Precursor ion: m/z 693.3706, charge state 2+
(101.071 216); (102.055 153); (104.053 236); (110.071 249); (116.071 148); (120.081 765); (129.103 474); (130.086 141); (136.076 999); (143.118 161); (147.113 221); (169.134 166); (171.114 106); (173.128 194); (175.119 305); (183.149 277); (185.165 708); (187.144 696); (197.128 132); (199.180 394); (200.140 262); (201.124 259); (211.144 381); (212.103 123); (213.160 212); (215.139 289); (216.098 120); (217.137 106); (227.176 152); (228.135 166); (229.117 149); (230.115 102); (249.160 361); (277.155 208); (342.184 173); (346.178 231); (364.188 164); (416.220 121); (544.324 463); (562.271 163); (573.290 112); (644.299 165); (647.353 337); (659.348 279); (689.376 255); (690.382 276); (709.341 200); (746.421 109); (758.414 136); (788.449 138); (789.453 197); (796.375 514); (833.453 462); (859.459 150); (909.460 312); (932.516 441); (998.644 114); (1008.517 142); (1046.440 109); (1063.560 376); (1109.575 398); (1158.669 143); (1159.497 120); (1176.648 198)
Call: IYSLLSFGWSGR (90%)
Chemical formula: C66H96N16O17
Monoisotopic mass: 1384.7139 Da
Error: +9.2 ppm
Observed mass: 1384.727 Da
Fragment assignments:
m/z 120.081: F immonium
m/z 136.076: Y immonium
m/z 175.119: y1+
m/z 249.160: a2+
m/z 277.155: b2+
m/z 346.178: b3-H2O+
m/z 364.188: b3+
m/z 562.271: y5+
m/z 709.341: y6+
m/z 796.375: y7+
m/z 909.460: y8+
m/z 1109.575: y10+
Probably co-isolated: LPLMVSVPFIDR, charge 2, m/z 693.89; its peaks: b2+ 211.144, y5+ 647.353, y6+ 746.421, y7+ 833.453, y8+ 932.516, y9+ 1063.560, y10+ 1176.648

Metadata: Sample organism: Maribacter sp. MAR_2009_72. The sample: strain: MAR_2009_72 (DSM 29384); material: cells; medium: HaHa_100V with 0.3 g/L casamino acids; treatment: galactose; dose: 2 g/L; time: harvest at OD600 0.25. The peptides result from digestion with trypsin. Spectra from Q Exactive HF, fragmentation method HCD.